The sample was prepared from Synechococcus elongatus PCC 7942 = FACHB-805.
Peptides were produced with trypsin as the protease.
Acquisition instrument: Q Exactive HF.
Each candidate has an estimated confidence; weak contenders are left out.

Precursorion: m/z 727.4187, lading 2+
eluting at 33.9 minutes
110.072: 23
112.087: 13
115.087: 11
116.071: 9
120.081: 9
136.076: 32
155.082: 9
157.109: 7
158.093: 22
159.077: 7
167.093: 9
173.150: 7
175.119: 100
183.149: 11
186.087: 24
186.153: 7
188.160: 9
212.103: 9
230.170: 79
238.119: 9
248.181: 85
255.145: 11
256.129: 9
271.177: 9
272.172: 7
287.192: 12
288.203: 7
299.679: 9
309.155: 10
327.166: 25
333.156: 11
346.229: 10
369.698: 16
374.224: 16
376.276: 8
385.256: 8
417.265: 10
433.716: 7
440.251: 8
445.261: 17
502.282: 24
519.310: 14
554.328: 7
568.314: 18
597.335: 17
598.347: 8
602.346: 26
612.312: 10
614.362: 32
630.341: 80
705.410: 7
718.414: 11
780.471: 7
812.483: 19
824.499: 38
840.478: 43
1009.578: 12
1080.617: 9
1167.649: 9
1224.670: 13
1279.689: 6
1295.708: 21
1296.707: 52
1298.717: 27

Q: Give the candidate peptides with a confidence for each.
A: (tmt)-GSAGQPIPGTAIR
Estimated confidence: 99%
Could also be: -

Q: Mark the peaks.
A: 112.09 (immonium R-NH3), 157.11 (y1-H2O), 158.09 (y1-NH3), 175.12 (y1), 230.17 (tag ion), 238.12 (int(PGT-H2O)), 256.13 (int(PGT)), 271.18 (y2-NH3), 287.19 (b1), 288.20 (y2), 327.17 (int(PGTA)), 346.23 (a2), 374.22 (b2), 417.27 (a3), 440.25 (int(PGTAI)), 445.26 (b3), 502.28 (b4), 597.34 (y6-NH3), 602.35 (a5), 614.36 (y6), 630.34 (b5), 718.41 (p-H2O^2+), 812.48 (a7), 824.50 (y8), 840.48 (b7), 1009.58 (y10), 1080.62 (y11), 1167.65 (y12)

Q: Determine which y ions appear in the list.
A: y1, y2, y6, y8, y10, y11 and y12.

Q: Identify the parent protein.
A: Long-chain-fatty-acid CoA ligase (Synpcc7942_0918, Q31PS1), residues 434 to 446 (other genes whose proteins hold it: 1).

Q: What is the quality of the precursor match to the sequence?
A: Taking 727.4199 as the calculated m/z, the error equals -1.6 ppm.

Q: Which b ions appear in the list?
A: b1, b2, b3, b4, b5 and b7.